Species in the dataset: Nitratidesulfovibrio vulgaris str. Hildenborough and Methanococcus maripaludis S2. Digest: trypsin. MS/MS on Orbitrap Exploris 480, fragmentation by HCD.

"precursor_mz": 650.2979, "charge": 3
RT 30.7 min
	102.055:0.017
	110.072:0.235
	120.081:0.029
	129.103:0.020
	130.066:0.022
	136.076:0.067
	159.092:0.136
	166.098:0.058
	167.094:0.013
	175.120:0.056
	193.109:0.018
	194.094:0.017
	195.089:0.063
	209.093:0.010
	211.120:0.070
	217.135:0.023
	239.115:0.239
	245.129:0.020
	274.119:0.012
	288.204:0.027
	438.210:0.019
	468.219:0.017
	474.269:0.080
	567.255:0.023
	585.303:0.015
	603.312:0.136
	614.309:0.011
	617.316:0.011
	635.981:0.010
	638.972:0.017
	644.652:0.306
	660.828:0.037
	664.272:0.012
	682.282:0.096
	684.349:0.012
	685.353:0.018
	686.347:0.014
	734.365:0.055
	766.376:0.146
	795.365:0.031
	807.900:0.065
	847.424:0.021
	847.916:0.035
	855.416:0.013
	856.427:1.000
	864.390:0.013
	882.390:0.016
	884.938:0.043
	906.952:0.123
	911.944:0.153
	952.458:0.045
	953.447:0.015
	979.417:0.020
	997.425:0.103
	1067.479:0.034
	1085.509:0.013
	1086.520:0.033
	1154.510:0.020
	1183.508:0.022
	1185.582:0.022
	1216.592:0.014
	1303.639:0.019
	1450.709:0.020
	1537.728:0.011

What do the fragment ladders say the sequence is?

The precursor m/z of 650.2979 at charge 3+ translates to a neutral mass of 1947.872 Da.

y series, reading in from the C-terminus, initial value water plus a proton (19.018):
y1 175.120: +156.102 = R
y2 288.204: +113.084 = L/I
y 474.269: +186.065 = tentatively W, or A + D, or E + G, order unknown
y 603.312: +129.043 = E
y 766.376: +163.064 = Y
y 952.458: +186.082 = W
y 1067.479: +115.021 = D
y 1154.510: +87.031 = S
Spacing between the final y ion and MH+: 794.37 = residues left unassigned

Reading from the N-terminal end, the b series starts at a proton (1.007):
b2 239.115: +238.108 = tentatively H + T, order unknown
b4 438.210: +199.095 = tentatively A + Q, order unknown
b5 567.255: +129.045 = E
b6 682.282: +115.027 = D
b7 795.365: +113.083 = L/I
b9 997.425: +202.060 = tentatively A + M, or C + V, or D + S, order unknown
b10 1183.508: +186.083 = W

So far the sequence reads [238.108][199.095]EDLSDWYE[186.065]LR, with masses in place of the unread parts. Read L as L or I.

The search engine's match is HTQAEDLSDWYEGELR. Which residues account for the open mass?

HT accounts for the 238.108 gap (calc. 238.107).
QA accounts for the 199.095 gap (calc. 199.096).
GE accounts for the 186.065 gap (calc. 186.064).
Calculated mass 1947.860 Da; observed 1947.872 Da.

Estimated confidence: 99%
Annotation:
y_1 175.12
y_2 288.20
y_4 474.27
y_5 603.31
y_6 766.38
y_7 952.46
y_8 1067.48
y_9 1154.51
b_2 239.12
b_4 438.21
b_5 567.26
b_6 682.28
b_7 795.37
b_9 997.43
b_10 1183.51
y_5-H2O 585.30
y_7-NH3++ 468.22
b_6-H2O 664.27
b_8-H2O 864.39
b_9-H2O 979.42
a_2 211.12
immonium E 102.06
immonium H 110.07
immonium Y 136.08
immonium W 159.09